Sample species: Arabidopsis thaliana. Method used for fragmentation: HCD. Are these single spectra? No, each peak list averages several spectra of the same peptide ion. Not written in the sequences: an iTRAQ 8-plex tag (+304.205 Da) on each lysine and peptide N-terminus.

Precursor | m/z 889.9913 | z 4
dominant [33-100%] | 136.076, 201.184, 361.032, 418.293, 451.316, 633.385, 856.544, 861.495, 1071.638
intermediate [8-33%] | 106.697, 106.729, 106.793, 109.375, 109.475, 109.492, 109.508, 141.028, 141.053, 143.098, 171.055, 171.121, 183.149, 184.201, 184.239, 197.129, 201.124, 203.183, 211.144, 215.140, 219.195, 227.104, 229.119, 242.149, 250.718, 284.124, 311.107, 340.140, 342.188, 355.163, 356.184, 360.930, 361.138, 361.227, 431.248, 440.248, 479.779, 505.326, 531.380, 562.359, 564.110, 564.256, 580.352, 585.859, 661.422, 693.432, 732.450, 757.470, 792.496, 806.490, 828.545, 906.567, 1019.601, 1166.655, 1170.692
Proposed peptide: LLEPVYM(+15.99)VEIQ(+0.98)APEGALGGIYSVLNQK
Reliability: 65%
Next best: LLEPVYM(+15.99)VEIQAPEGALGGIYSVLNQ(+0.98)K (prob. 20%)
Localization is not certain.
Fragment annotation (best match): b5 (856.544), y1 (451.316), Y immonium (136.076), b1 (418.293), internal PEG (284.124), y3 (693.432), b6 (1019.601), b2 (531.380), internal APEG (355.163), y4 (806.490), y2-NH3 (562.359), b4 (757.470), a5 (828.545), b7 (1166.655), internal GAL (242.149)